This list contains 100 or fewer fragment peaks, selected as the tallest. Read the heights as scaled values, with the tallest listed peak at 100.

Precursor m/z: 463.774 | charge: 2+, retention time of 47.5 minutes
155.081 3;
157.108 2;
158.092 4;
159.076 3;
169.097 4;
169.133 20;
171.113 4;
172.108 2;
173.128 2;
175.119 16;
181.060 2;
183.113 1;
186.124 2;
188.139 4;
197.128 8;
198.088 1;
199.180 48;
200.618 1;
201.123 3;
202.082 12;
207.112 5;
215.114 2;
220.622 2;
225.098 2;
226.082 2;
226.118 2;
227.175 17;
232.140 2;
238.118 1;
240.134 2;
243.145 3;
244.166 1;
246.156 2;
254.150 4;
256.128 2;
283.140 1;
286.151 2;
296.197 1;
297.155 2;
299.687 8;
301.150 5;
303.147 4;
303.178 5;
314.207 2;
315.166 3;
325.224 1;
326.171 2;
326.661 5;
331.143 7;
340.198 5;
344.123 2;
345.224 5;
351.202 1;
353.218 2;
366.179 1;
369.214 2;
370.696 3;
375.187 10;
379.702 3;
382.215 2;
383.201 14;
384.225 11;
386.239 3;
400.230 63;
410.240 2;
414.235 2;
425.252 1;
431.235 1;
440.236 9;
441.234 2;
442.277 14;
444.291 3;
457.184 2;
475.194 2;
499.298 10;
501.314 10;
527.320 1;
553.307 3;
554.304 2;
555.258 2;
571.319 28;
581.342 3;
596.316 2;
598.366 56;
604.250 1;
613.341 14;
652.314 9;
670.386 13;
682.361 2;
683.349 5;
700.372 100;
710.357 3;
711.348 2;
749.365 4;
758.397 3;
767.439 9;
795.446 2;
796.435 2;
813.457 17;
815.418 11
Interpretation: ILSNVPAGR 0.99
Calculated monoisotopic mass: 925.5345 Da
Explained intensity: 56%
Bond coverage: 8 of 8
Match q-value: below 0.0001
Protein match: UDP-3-O-acylglucosamine N-acyltransferase (lpxD, Q5LS40)
Organism: Ruegeria pomeroyi
Measured neutral mass: 925.533 Da
Assigned peaks: 157.108 = y1-H2O | 158.092 = y1-NH3 | 169.097 = internal PA | 169.133 = internal VP-CO | 173.128 = internal LS-CO | 175.119 = y1 | 183.113 = internal LS-H2O | 197.128 = internal VP | 199.180 = a2 | 200.618 = y4^2 | 201.123 = internal LS | 202.082 = internal SN | 215.114 = y2-NH3 | 226.118 = internal PAG | 227.175 = b2 | 232.140 = y2 | 283.140 = internal SNV-H2O | 286.151 = y3-NH3 | 296.197 = b3-H2O | 297.155 = internal LSN-H2O | 301.150 = internal SNV | 303.178 = y3 | 314.207 = b3 | 315.166 = internal LSN | 383.201 = y4-NH3 | 400.230 = y4 | 410.240 = b4-H2O | 414.235 = internal LSNV | 499.298 = y5 | 527.320 = b5 | 596.316 = y6-NH3 | 613.341 = y6 | 682.361 = y7-H2O | 683.349 = y7-NH3 | 700.372 = y7 | 795.446 = y8-H2O | 796.435 = y8-NH3 | 813.457 = y8
Another precursor seems to contribute: LGC[+57.0215]PGVVAR, 2+, precursor 464.75. Ions: 171.113 = b2 | 246.156 = y2 | 331.143 = b3 | 345.224 = y3 | 444.291 = y4 | 501.314 = y5 | 598.366 = y6 | 758.397 = y7 | 815.418 = y8

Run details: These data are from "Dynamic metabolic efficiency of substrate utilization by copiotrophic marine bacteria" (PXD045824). The study covers Alteromonas macleodii and Ruegeria pomeroyi DSS-3. Sample conditions: strain: DSS-3; material: cells; medium: acetate. The peptides come from proteins digested with trypsin. Instrument used: Orbitrap Fusion.